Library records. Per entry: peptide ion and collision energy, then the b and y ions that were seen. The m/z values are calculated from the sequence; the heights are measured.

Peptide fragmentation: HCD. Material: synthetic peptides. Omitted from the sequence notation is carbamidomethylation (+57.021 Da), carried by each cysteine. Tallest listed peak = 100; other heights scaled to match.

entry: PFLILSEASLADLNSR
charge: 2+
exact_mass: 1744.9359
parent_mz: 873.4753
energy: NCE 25
mz_array: [175.119, 245.128, 262.151, 358.213, 376.194, 471.297, 489.278, 584.381, 604.305, 671.413, 675.342, 751.415, 788.426, 800.455, 871.492, 875.458, 946.495, 958.524, 1075.538, 1162.570, 1275.654, 1388.738, 1501.822]
intensity_array: [11, 59, 7, 100, 11, 71, 16, 41, 24, 12, 41, 7, 23, 11, 17, 49, 38, 9, 28, 76, 57, 20, 11]
ann: ["y1", "b2", "y2", "b3", "y3", "b4", "y4", "b5", "y5", "b6", "y6", "y14^2", "y7", "b7", "b8", "y8", "y9", "b9", "y10", "y11", "y12", "y13", "y14"]

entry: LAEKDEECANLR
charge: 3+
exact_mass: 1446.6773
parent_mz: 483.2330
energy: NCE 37
mz_array: [175.119, 185.128, 288.203, 314.171, 317.160, 402.246, 408.193, 473.283, 557.293, 567.764, 632.285, 633.314, 667.804, 686.336, 762.356, 815.378, 891.399, 1006.426, 1134.521]
intensity_array: [31, 18, 16, 2, 1, 31, 1, 56, 3, 32, 5, 69, 7, 4, 37, 3, 52, 100, 13]
ann: ["y1", "b2", "y2", "b3", "y5^2", "y3", "b7^2", "y4", "b5", "y9^2", "y10^2", "y5", "y11^2", "b6", "y6", "b7", "y7", "y8", "y9"]

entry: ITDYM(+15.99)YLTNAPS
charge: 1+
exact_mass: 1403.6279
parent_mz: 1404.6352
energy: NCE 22
mz_array: [602.314, 640.265, 765.378, 803.328, 912.413, 916.412, 1017.460, 1131.503, 1202.540, 1299.593]
intensity_array: [2, 1, 2, 11, 1, 16, 6, 12, 100, 2]
ann: ["y6", "b5", "y7", "b6", "y8", "b7", "b8", "b9", "b10", "b11"]

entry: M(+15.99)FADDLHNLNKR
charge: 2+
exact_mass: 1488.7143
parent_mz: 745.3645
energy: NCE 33
mz_array: [175.119, 295.111, 303.214, 366.148, 391.225, 417.257, 447.767, 481.175, 505.281, 530.341, 562.794, 596.202, 598.313, 644.384, 671.847, 781.443, 846.345, 894.527, 1009.554, 1124.581, 1195.618]
intensity_array: [100, 61, 24, 34, 18, 40, 8, 11, 14, 38, 13, 15, 19, 81, 13, 87, 7, 43, 30, 27, 27]
ann: ["y1", "b2", "y2", "b3", "y6^2", "y3", "y7^2", "b4", "y8^2", "y4", "y9^2", "b5", "y10^2", "y5", "y11^2", "y6", "b7", "y7", "y8", "y9", "y10"]

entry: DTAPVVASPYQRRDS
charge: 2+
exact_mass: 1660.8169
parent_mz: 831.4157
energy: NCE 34
mz_array: [217.082, 288.119, 377.178, 385.172, 461.230, 484.240, 504.746, 533.279, 540.265, 583.309, 589.799, 654.346, 687.860, 721.381, 723.378, 773.902, 778.894, 921.454, 1001.494, 1008.486, 1079.523, 1178.591, 1277.660, 1374.712]
intensity_array: [6, 3, 4, 8, 3, 6, 3, 1, 3, 3, 3, 1, 36, 11, 14, 100, 27, 4, 1, 3, 5, 2, 1, 2]
ann: ["b2", "b3", "y3", "b4", "y7^2", "b5", "y8^2", "y4", "y9^2", "b6", "y10^2", "b7", "y12^2", "b13^2", "y13^2", "y14^2", "b14^2", "y7", "b10", "y8", "y9", "y10", "y11", "y12"]

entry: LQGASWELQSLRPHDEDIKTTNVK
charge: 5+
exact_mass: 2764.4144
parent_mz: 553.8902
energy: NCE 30
mz_array: [147.113, 242.150, 246.181, 299.171, 345.711, 360.224, 370.208, 402.253, 457.241, 459.766, 461.272, 518.274, 524.288, 555.969, 562.320, 581.801, 584.979, 627.666, 643.320, 665.360, 690.414, 698.857, 708.375, 770.401, 772.362, 776.908, 799.412, 803.499, 833.450, 876.966, 940.995, 997.537, 1047.568, 1062.058]
intensity_array: [17, 51, 4, 10, 11, 3, 9, 54, 11, 5, 5, 3, 16, 8, 38, 6, 70, 90, 16, 100, 18, 9, 61, 12, 16, 5, 12, 6, 5, 26, 10, 5, 3, 3]
ann: ["y1", "b2", "y2", "b3", "y6^2", "y3", "b4", "y7^2", "b5", "y8^2", "y4", "y13^3", "y9^2", "y14^3", "y5", "y10^2", "y15^3", "y16^3", "b6", "y17^3", "y6", "y12^2", "y18^3", "y19^3", "b7", "y13^2", "y20^3", "y7", "y14^2", "y15^2", "y16^2", "y17^2", "y9", "y18^2"]

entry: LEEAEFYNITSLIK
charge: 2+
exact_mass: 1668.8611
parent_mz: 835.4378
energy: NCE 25
mz_array: [147.113, 243.134, 260.197, 372.177, 373.281, 443.214, 460.313, 561.361, 572.256, 674.445, 714.374, 719.325, 778.896, 788.488, 951.551, 1098.619, 1109.515, 1210.563, 1227.662, 1298.699, 1427.742]
intensity_array: [30, 100, 14, 50, 7, 42, 27, 34, 33, 11, 12, 14, 7, 50, 68, 74, 6, 8, 48, 38, 33]
ann: ["y1", "b2", "y2", "b3", "y3", "b4", "y4", "y5", "b5", "y6", "y12^2", "b6", "y13^2", "y7", "y8", "y9", "b9", "b10", "y10", "y11", "y12"]

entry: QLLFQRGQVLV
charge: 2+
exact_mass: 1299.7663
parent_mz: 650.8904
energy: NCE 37
mz_array: [118.086, 231.170, 242.150, 355.234, 422.245, 486.275, 502.302, 592.351, 671.420, 786.462, 799.478, 843.484, 946.547, 971.542, 1059.631, 1070.611, 1172.715, 1183.695]
intensity_array: [13, 34, 44, 27, 7, 9, 2, 5, 11, 2, 27, 11, 71, 22, 100, 18, 9, 3]
ann: ["y1", "y2", "b2", "b3", "b7^2", "b8^2", "b4", "b10^2", "y6", "b6", "y7", "b7", "y8", "b8", "y9", "b9", "y10", "b10"]

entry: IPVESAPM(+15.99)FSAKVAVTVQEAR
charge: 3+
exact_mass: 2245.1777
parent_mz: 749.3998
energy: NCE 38
mz_array: [175.119, 211.144, 246.156, 310.213, 375.199, 503.257, 597.324, 602.326, 703.373, 802.442, 825.438, 860.956, 872.471, 873.479, 968.993, 972.547, 1018.528, 1100.642, 1171.679, 1258.711, 1405.780]
intensity_array: [41, 28, 28, 6, 5, 15, 7, 17, 51, 36, 21, 6, 14, 100, 7, 70, 4, 44, 25, 30, 22]
ann: ["y1", "b2", "y2", "b3", "y3", "y4", "b6", "y5", "y6", "y7", "y15^2", "y16^2", "b17^2", "y8", "y18^2", "y9", "y19^2", "y10", "y11", "y12", "y13"]